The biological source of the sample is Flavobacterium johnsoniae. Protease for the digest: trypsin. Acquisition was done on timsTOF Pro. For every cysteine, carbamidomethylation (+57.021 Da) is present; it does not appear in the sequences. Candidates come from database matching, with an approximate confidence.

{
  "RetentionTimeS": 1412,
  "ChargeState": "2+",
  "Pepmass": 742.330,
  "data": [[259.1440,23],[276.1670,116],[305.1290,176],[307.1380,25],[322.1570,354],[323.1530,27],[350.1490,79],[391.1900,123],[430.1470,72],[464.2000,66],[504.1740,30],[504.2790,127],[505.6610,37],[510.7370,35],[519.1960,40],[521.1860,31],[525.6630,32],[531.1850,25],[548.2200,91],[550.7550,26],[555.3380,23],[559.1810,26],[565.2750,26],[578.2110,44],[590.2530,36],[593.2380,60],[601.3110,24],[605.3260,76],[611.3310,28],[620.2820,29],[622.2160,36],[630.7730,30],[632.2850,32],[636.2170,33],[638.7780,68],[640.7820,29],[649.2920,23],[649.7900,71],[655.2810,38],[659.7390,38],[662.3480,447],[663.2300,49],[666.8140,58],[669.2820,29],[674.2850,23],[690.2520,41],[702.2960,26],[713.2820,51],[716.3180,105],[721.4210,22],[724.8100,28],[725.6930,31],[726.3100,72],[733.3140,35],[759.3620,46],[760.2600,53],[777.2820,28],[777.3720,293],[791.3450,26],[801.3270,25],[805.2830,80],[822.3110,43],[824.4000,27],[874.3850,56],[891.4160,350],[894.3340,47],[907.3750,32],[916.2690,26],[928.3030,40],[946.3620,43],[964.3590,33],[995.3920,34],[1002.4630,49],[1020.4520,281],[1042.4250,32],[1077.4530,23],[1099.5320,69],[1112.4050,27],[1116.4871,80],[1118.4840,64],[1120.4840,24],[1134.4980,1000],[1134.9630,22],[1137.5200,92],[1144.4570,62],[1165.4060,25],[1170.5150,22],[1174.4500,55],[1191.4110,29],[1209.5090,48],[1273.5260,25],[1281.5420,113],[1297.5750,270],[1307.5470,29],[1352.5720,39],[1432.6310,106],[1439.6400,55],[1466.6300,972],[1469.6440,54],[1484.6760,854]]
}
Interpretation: WYNENDGTIDTR
Assignment confidence: 99%
Other candidates: -
Modifications: none
Elemental formula: C63H90N18O24
Monoisotopic mass: 1482.6375 Da
Explained intensity: 46%
Bond coverage: 10 of 11
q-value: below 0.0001
Stretches of unproven order: T11-R12
Fragment matches:
- y2-NH3, 259.1440
- y2, 276.1670
- a2, 322.1570
- b2, 350.1490
- y3, 391.1900
- b3, 464.2000
- y4, 504.2790
- y9 2+, 510.7370
- b4, 593.2380
- y5, 605.3260
- y11-NH3 2+, 640.7820
- y11 2+, 649.2920
- y6, 662.3480
- b5-NH3, 690.2520
- p-H2O 2+, 733.3140
- y7-H2O, 759.3620
- y7, 777.3720
- b6-NH3, 805.2830
- b6, 822.3110
- y8-NH3, 874.3850
- y8, 891.4160
- y9-H2O, 1002.4630
- y9, 1020.4520
- y10-H2O, 1116.4871
- y10, 1134.4980
- y11, 1297.5750